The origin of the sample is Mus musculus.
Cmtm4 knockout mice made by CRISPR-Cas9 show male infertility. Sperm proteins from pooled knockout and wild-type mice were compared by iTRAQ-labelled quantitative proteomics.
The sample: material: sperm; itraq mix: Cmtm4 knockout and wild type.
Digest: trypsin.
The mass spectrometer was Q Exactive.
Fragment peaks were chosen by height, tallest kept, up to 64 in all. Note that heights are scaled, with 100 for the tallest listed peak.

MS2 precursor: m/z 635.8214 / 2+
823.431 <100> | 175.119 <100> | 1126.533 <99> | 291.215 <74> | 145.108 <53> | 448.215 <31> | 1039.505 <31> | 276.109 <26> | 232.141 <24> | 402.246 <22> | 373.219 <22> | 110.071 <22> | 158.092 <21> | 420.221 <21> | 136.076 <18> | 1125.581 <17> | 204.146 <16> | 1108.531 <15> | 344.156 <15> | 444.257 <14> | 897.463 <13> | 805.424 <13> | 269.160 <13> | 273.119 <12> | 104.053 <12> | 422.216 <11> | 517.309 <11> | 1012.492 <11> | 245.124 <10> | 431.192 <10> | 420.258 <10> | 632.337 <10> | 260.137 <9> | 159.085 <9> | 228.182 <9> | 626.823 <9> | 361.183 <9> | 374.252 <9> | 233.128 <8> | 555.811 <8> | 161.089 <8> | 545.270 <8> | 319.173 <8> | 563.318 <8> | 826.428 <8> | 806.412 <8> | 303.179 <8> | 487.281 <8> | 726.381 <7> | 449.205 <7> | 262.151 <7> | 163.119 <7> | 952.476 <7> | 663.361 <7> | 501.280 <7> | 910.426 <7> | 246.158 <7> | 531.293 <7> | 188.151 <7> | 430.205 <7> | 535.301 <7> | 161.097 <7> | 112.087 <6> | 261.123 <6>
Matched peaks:
mz,ion
175.119,y1
262.151,y2
563.318,y5
726.381,y6
823.431,y7
952.476,y8
1039.505,y9
232.141,b1
319.173,b2
448.215,b3
545.270,b4
158.092,y1-NH3
245.124,y2-NH3
805.424,y7-H2O
806.412,y7-NH3
430.205,b3-H2O
204.146,a1
420.221,a3
626.823,precursor-H2O^2
233.128,int. PY-CO
261.123,int. PY
449.205,int. PYST
112.087,imm R-NH3
136.076,imm Y
145.108,cleaved tag
Call: (+144.10)-SSEPYSTISR, 0.99
Modified residues: an iTRAQ 4-plex tag on the N-terminus
Calculated mass: 1269.6323 Da
Precursor mass error: -3.2 ppm
Bond coverage: 7 of 9
Precursor neutral mass: 1269.628 Da